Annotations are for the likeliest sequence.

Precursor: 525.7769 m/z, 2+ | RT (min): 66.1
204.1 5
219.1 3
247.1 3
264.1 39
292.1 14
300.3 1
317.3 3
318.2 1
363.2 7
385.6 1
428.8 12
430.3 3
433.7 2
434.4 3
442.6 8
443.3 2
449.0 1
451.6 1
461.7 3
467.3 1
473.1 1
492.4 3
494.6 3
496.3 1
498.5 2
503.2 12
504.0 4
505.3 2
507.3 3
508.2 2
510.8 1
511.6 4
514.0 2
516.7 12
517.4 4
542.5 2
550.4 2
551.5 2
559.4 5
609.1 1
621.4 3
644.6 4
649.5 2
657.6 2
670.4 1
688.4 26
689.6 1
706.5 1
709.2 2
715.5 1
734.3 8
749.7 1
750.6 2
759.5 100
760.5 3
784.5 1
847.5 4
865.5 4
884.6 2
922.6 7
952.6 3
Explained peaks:
mz,ion
204.1,y2
264.1,a2
292.1,b2
317.3,y3
363.2,b3
430.3,y4
461.7,y8++
492.4,b4
516.7,parent-H2O++
559.4,y5
621.4,b5
688.4,y6
689.6,y6 isotope
734.3,b6
759.5,y7
760.5,y7 isotope
847.5,b7
922.6,y8
Interpretation: [+57.0215]-AYAEELLGK
Posterior probability: 0.85
Other possibilities: none found
Mods: carbamidomethylation on the N-terminus
Formula: C47H75N11O16
Calculated mass: 1049.5393 Da
Error: -0.1 ppm
Intensity explained: 68%
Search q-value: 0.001
Protein match: Succinate--CoA ligase [ADP-forming] subunit beta (sucC, P80886)
Position in protein: 71-79
Taxon: Bacillus subtilis
Precursor neutral mass: 1049.539 Da

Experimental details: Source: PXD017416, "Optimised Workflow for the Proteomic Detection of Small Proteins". This sample is of Bacillus subtilis subsp. subtilis str. 168 origin. Sample details: strain: 168 trp+; material: cells; extract: Lys-C digest; method: LTQ Orbitrap Elite, CID. Fragmentation method: CID. Low-resolution MS/MS; allow 0.5 m/z on fragment masses.